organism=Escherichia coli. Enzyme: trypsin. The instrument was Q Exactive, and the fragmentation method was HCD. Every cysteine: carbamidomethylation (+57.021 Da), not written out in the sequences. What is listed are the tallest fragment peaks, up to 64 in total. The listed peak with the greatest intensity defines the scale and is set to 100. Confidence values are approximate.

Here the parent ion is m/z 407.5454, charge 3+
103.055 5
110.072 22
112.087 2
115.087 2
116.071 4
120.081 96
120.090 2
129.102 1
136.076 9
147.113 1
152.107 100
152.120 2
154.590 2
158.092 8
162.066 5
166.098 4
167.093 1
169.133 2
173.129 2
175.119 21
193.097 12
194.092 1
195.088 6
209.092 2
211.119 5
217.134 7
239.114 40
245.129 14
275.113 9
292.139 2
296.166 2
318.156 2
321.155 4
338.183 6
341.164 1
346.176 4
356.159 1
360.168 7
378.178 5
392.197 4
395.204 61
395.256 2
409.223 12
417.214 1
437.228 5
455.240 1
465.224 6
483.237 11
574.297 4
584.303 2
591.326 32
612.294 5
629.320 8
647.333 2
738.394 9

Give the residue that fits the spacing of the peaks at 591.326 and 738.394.
Subtraction gives 147.068, which matches the residue mass of phenylalanine (F) (147.068).

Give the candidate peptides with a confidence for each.
HTPFFK[+68.0262]GYR
Reliability: fairly confident, 90%

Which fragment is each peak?
110.072 -> immonium H, 112.087 -> immonium R-NH3, 120.081 -> immonium F, 136.076 -> immonium Y, 158.092 -> y1-NH3, 175.119 -> y1, 211.119 -> a2, 217.134 -> internal-PF-CO, 239.114 -> b2, 245.129 -> internal-PF, 296.166 -> y4++, 318.156 -> b3-H2O, 321.155 -> y2-NH3, 338.183 -> y2, 346.176 -> internal-TPF, 378.178 -> y3-NH3, 392.197 -> internal-PFF, 395.204 -> y3, 417.214 -> internal-K[+68.0262]GY, 455.240 -> a4, 465.224 -> b4-H2O, 483.237 -> b4, 574.297 -> y4-NH3, 591.326 -> y4, 612.294 -> b5-H2O, 738.394 -> y5

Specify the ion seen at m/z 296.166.
What appears at m/z 296.166 is y4++, namely the last 4 residues (KGYR), charge 2+.